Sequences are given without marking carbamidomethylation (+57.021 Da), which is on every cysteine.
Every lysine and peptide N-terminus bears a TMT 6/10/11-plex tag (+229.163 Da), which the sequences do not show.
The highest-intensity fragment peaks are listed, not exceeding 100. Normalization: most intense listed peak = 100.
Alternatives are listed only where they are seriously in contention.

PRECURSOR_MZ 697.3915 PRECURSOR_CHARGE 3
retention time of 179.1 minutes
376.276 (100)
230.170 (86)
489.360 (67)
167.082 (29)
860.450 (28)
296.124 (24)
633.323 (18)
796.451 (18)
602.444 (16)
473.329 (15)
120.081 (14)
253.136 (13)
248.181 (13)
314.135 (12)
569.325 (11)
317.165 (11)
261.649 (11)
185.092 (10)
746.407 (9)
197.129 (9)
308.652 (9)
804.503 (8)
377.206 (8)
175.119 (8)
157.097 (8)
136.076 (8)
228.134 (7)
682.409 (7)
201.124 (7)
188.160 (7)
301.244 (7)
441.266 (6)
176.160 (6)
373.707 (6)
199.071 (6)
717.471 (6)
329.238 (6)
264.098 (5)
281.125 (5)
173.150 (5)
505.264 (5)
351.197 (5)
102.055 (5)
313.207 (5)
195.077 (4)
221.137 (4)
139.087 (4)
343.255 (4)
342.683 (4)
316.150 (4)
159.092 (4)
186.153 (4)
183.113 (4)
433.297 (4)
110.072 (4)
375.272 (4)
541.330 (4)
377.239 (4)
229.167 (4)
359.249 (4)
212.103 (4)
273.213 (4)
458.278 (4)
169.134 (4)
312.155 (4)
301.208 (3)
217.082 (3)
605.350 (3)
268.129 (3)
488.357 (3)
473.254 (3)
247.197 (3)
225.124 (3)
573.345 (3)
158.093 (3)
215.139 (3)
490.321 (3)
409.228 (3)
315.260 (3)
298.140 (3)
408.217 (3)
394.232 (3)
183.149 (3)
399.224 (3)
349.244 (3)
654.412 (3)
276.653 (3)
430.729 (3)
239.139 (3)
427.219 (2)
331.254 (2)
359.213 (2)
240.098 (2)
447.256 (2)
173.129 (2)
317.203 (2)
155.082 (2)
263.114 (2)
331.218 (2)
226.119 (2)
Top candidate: M(ox)QQLNPSEISDIIK
Estimated confidence: high
Next best: -
Elemental formula: C85[13C]8H158N20[15N]2O29S
Calculated mass: 2089.1495 Da
Precursor mass error: +1.5 ppm
Share of listed intensity explained: 53%
Bonds covered: 10 of 13
Observed mass: 2089.153 Da
Order taken from the database: P6-I9
Matched peaks: y(1)+ at 376.276 | y(2)+ at 489.360 | y(3)+ at 602.444 | y(4)+ at 717.471 | y(5)+ at 804.503 | b(1)+ at 377.206 | b(2)+ at 505.264 | b(3)+ at 633.323 | b(4)+ at 746.407 | b(5)+ at 860.450 | y(1)-NH3+ at 359.249 | b(2)-CH4SO+ at 441.266 | b(3)-CH4SO+ at 569.325 | b(4)-CH4SO+ at 682.409 | b(5)-CH4SO+ at 796.451 | int PSE-H2O at 296.124 | int ISD-H2O at 298.140 | int PSE at 314.135 | int ISD at 316.150 | int PSEI at 427.219 | E immonium at 102.055 | intact tag at 230.170

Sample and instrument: Protein cleavage by trypsin. MS instrument: Q Exactive HF | fragmentation: HCD.